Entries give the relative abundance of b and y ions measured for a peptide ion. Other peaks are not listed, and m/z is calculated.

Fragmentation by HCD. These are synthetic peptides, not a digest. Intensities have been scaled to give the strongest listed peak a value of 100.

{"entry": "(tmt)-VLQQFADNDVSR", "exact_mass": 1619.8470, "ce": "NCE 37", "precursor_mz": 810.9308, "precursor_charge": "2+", "data": {"175.119": [49, "y1"],"262.151": [15, "y2"],"329.239": [97, "b1"],"361.219": [100, "y3"],"442.323": [51, "b2"],"476.246": [8, "y4"],"570.381": [43, "b3"],"590.289": [94, "y5"],"698.440": [42, "b4"],"705.316": [9, "y6"],"776.353": [12, "y7"],"845.508": [17, "b5"],"916.545": [9, "b6"],"923.422": [15, "y8"],"1031.572": [17, "b7"],"1051.480": [10, "y9"],"1145.615": [3, "b8"],"1179.539": [12, "y10"],"1260.642": [16, "b9"],"1292.623": [29, "y11"],"1359.711": [1, "b10"],"1446.743": [6, "b11"]}}

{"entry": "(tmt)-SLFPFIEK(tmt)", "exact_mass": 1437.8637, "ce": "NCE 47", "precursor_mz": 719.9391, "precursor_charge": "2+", "data": {"317.202": [100, "b1"],"376.276": [26, "y1"],"430.286": [72, "b2"],"505.318": [21, "y2"],"577.355": [36, "b3"],"618.402": [16, "y3"],"765.471": [7, "y4"],"821.476": [10, "b5"],"862.524": [21, "y5"],"1009.592": [4, "y6"]}}

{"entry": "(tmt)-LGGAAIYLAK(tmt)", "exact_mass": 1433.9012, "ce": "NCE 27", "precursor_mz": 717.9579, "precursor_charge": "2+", "data": {"343.254": [88, "b1"],"376.276": [79, "y1"],"400.276": [25, "b2"],"447.313": [65, "y2"],"457.297": [11, "b3"],"528.334": [45, "b4"],"560.397": [48, "y3"],"599.371": [54, "b5"],"712.456": [100, "b6"],"723.460": [98, "y4"],"836.544": [32, "y5"],"875.519": [30, "b7"],"907.581": [35, "y6"],"988.603": [28, "b8"],"1035.640": [10, "y8"],"1059.640": [18, "b9"],"1092.661": [44, "y9"]}}

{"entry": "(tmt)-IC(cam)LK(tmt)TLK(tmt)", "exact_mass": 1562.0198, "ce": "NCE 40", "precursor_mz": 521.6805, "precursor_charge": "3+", "data": {"343.254": [53, "b1"],"376.276": [64, "y1"],"474.336": [18, "y4 2+"],"487.317": [20, "b4 2+"],"489.360": [33, "y2"],"503.285": [38, "b2"],"530.878": [20, "y5 2+"],"537.841": [22, "b5 2+"],"590.407": [59, "y3"],"594.383": [18, "b6 2+"],"610.894": [100, "y6 2+"],"616.369": [23, "b3"],"947.665": [8, "y4"],"973.627": [3, "b4"],"1060.749": [4, "y5"],"1074.675": [2, "b5"],"1187.759": [1, "b6"],"1220.780": [4, "y6"]}}

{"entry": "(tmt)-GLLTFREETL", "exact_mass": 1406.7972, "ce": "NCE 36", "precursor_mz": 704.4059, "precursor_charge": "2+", "data": {"132.102": [19, "y1"],"233.150": [50, "y2"],"287.192": [50, "b1"],"400.276": [75, "b2"],"459.292": [50, "b6 2+"],"513.360": [88, "b3"],"523.813": [25, "b7 2+"],"588.335": [75, "b8 2+"],"614.407": [100, "b4"],"638.859": [25, "b9 2+"],"647.336": [12, "y5"],"761.476": [38, "b5"],"794.404": [12, "y6"],"895.452": [25, "y7"],"1008.536": [25, "y8"],"1121.620": [12, "y9"]}}

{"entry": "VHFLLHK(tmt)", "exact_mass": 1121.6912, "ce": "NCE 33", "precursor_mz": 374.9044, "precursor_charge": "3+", "data": {"237.135": [26, "b2"],"257.171": [79, "y2 2+"],"313.713": [26, "y3 2+"],"370.255": [8, "y4 2+"],"376.276": [100, "y1"],"384.203": [17, "b3"],"443.789": [19, "y5 2+"],"497.287": [4, "b4"],"512.319": [10, "y6 2+"],"513.335": [49, "y2"],"626.419": [19, "y3"],"739.503": [6, "y4"],"886.571": [2, "y5"]}}

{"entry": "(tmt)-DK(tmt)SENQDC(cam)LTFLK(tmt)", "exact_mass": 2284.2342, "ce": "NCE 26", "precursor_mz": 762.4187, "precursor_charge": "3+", "data": {"345.197": [12, "b1"],"351.731": [3, "b2 2+"],"376.276": [34, "y1"],"395.247": [2, "b3 2+"],"459.768": [15, "b4 2+"],"489.360": [33, "y2"],"516.790": [9, "b5 2+"],"580.819": [22, "b6 2+"],"636.428": [37, "y3"],"638.333": [100, "b7 2+"],"718.348": [57, "b8 2+"],"737.476": [55, "y4"],"774.890": [72, "b9 2+"],"825.414": [51, "b10 2+"],"850.560": [15, "y5"],"898.948": [31, "b11 2+"],"918.530": [3, "b4"],"955.490": [18, "b12 2+"],"971.029": [16, "y12 2+"],"1010.591": [34, "y6"],"1032.573": [2, "b5"],"1125.618": [11, "y7"],"1253.676": [3, "y8"],"1275.658": [4, "b7"],"1367.719": [4, "y9"],"1548.773": [2, "b9"]}}

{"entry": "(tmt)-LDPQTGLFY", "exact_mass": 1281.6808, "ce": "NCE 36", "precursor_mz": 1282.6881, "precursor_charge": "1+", "data": {"329.150": [2, "y2"],"343.254": [16, "b1"],"458.281": [100, "b2"],"555.334": [3, "b3"],"683.393": [10, "b4"],"784.440": [5, "b5"],"825.414": [1, "y7"],"841.462": [14, "b6"],"954.546": [6, "b7"],"1101.614": [2, "b8"]}}

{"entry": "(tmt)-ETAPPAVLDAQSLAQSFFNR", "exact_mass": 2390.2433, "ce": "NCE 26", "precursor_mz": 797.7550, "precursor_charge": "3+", "data": {"175.119": [14, "y1"],"289.162": [25, "y2"],"436.230": [34, "y3"],"531.298": [60, "b3"],"583.299": [30, "y4"],"628.350": [7, "b4"],"670.331": [57, "y5"],"796.440": [80, "b6"],"869.426": [100, "y7"],"895.509": [76, "b7"],"982.510": [42, "y8"],"1008.593": [26, "b8"],"1069.542": [53, "y9"],"1123.620": [17, "b9"],"1194.657": [10, "b10"],"1197.601": [16, "y10"],"1268.638": [7, "y11"],"1383.665": [8, "y12"]}}

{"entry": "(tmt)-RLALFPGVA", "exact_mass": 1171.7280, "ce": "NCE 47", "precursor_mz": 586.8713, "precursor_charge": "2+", "data": {"189.123": [35, "y2"],"246.145": [6, "y3"],"342.242": [64, "b4 2+"],"343.198": [31, "y4"],"386.271": [78, "b1"],"415.776": [74, "b5 2+"],"464.303": [51, "b6 2+"],"492.813": [35, "b7 2+"],"499.355": [26, "b2"],"570.393": [84, "b3"],"683.477": [100, "b4"],"830.545": [73, "b5"],"927.598": [10, "b6"],"984.619": [31, "b7"]}}

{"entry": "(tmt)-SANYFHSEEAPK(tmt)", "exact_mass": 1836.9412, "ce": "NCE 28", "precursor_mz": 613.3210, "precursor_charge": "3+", "data": {"237.168": [3, "y2 2+"],"376.276": [14, "y1"],"473.328": [100, "y2"],"475.240": [35, "b6 2+"],"502.282": [14, "b3"],"513.775": [18, "y7 2+"],"518.756": [25, "b7 2+"],"544.366": [29, "y3"],"583.277": [23, "b8 2+"],"647.799": [38, "b9 2+"],"665.346": [30, "b4"],"673.408": [23, "y4"],"683.317": [30, "b10 2+"],"802.451": [18, "y5"],"812.414": [53, "b5"],"889.483": [33, "y6"],"949.473": [3, "b6"],"1026.542": [4, "y7"]}}

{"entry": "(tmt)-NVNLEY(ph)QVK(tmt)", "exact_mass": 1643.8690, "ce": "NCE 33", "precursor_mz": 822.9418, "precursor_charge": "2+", "data": {"344.213": [69, "b1"],"376.276": [100, "y1"],"443.282": [56, "b2"],"475.344": [23, "y2"],"557.324": [44, "b3"],"603.403": [15, "y3"],"670.409": [24, "b4"],"799.451": [31, "b5"],"846.432": [23, "y4"],"975.475": [10, "y5"],"1042.481": [11, "b6"],"1088.559": [12, "y6"],"1170.539": [12, "b7"],"1202.602": [17, "y7"],"1269.608": [14, "b8"],"1301.670": [9, "y8"]}}